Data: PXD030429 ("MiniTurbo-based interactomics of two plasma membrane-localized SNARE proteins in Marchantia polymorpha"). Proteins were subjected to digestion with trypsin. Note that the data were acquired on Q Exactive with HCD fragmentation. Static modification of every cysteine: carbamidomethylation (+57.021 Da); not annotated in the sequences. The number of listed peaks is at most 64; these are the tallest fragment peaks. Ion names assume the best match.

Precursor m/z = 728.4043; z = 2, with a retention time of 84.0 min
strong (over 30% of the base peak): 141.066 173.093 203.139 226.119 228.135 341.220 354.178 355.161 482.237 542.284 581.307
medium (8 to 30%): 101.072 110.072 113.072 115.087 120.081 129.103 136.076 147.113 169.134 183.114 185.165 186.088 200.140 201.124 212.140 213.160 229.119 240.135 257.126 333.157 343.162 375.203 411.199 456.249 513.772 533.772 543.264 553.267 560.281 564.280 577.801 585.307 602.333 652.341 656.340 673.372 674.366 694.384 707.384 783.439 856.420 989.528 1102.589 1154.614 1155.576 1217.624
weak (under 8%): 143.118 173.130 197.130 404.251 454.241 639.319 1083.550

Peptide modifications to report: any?
None to report.

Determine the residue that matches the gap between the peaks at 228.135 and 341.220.
It works out to 113.085, which fits leucine or isoleucine (L/I) (residue mass 113.084).

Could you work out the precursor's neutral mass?
Computed: 1454.794 Da. Method: (m/z − 1.00728) × 2.

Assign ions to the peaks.
mz,ion
203.139,y2 +IA
783.439,y8
228.135,b2 +IN
341.220,b3 +I
602.333,b5 +FN
673.372,b6 +A
1083.550,b10
1154.614,b11 +A
585.307,b5-NH3
656.340,b6-NH3
200.140,a2
257.126,QGA internal
333.157,FNA internal
354.178,PQQ internal
375.203,NIF internal
411.199,NAPQ internal
482.237,PQQGA internal
581.307,PQQGAV internal
101.072,immonium Q
120.081,immonium F

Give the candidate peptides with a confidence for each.
INIFNAPQQGAVIA, probability 99%

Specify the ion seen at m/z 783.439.
The signal at m/z 783.439 is annotated y8: the last 8 residues (PQQGAVIA), charge 1+.

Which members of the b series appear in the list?
b2, b3, b5, b6, b10 and b11.

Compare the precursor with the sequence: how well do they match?
The m/z calculates to 728.4014, so the error is +4.0 ppm.